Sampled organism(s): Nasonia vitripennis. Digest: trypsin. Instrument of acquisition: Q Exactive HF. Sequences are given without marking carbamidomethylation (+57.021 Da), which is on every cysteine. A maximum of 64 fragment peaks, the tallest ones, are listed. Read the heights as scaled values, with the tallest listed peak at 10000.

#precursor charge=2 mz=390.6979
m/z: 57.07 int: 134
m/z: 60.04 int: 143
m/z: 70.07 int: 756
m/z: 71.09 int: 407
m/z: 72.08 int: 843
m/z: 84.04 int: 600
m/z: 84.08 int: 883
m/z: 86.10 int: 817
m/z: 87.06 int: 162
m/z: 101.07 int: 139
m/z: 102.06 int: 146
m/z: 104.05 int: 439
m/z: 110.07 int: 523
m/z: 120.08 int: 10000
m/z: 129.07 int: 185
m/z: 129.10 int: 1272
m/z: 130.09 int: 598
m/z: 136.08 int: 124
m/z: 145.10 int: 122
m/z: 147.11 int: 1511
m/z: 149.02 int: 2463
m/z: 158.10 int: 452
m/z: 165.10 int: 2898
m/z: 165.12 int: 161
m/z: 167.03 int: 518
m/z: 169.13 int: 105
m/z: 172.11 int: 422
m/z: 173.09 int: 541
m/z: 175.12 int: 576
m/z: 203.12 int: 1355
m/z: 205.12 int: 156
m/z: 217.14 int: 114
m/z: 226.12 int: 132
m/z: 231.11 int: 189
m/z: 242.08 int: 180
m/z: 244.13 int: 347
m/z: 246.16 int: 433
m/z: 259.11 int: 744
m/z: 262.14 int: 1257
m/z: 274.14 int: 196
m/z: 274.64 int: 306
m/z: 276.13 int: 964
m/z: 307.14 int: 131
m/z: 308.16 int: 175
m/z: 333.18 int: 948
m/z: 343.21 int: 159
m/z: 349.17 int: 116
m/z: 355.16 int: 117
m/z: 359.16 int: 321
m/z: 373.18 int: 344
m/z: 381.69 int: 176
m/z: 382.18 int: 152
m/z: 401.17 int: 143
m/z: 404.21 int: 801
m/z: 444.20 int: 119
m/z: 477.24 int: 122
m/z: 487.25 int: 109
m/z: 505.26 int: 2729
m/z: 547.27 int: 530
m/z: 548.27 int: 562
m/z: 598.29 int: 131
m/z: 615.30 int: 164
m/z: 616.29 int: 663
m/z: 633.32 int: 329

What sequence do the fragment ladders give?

For precursor m/z 390.6979 and charge 2+: neutral mass 779.381 Da.

y ions, from the C-terminus, starting at water plus a proton (19.018):
y1 147.11: +128.09 = K
y2 262.14: +115.03 = D
y3 333.18: +71.04 = A
y4 404.21: +71.03 = A
y5 505.26: +101.05 = T
y6 633.32: +128.06 = Q
The last y ion falls 147.07 short of MH+, which corresponds to F

Answer: the peptide is FQTAADK, with calculated mass 779.381 Da.

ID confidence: 0.99
Labelled peaks: imm Q-NH3 at 84.04; imm K-NH3 at 84.08; imm Q at 101.07; imm F at 120.08; y1-H2O at 129.10; y1-NH3 at 130.09; TA-CO internal at 145.10; y1 at 147.11; TA internal at 173.09; y2-H2O at 244.13; b2-NH3 at 259.11; y2 at 262.14; b2 at 276.13; y6-H2O^2 at 308.16; y3 at 333.18; TAAD internal at 359.16; prec-H2O^2 at 381.69; prec-NH3^2 at 382.18; y4 at 404.21; y5-H2O at 487.25; y5 at 505.26; y6-H2O at 615.30; y6-NH3 at 616.29; y6 at 633.32